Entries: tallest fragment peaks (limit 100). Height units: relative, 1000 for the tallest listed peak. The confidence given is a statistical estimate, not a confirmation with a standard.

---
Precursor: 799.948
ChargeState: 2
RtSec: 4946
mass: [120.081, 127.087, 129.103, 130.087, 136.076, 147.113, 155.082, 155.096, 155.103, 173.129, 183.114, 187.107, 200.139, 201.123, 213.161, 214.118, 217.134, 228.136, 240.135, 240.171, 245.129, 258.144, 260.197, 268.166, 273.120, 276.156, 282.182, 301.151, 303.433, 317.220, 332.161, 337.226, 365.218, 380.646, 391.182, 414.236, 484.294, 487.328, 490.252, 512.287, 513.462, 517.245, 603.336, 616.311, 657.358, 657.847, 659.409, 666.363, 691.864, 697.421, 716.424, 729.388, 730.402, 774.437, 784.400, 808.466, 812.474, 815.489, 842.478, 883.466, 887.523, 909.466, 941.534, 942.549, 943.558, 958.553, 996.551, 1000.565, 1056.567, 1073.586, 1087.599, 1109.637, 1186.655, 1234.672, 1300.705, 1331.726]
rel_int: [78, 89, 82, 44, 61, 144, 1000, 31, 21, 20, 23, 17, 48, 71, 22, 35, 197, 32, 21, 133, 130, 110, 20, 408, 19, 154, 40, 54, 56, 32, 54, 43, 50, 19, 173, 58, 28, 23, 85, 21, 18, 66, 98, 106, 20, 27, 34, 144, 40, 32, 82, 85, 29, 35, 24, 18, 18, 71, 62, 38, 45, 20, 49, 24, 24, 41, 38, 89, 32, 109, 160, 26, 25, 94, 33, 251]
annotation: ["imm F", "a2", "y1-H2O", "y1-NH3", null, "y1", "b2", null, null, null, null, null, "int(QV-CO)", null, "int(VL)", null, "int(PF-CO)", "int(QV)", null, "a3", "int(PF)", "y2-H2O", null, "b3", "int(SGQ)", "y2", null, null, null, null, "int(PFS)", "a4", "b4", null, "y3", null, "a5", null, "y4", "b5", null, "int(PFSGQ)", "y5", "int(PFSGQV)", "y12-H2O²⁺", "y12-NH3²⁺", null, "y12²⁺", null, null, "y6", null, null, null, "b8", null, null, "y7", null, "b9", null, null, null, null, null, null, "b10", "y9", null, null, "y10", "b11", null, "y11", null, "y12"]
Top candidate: PGLPFSGQVLLVDEK
Confidence in the match: 99%
Modifications: none
Elemental formula: C74H119N17O22
Calculated mass: 1597.8716 Da
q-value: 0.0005
Taxon: Mus musculus
Neutral mass: 1597.881 Da
Order not fixed by the main ion series: P1-G2, G7-Q8

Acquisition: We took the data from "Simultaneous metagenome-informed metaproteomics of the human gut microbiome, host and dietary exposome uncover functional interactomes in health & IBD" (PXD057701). Species listed for the study: Homo sapiens and Mus musculus. Protease: trypsin. The data were collected using HCD fragmentation.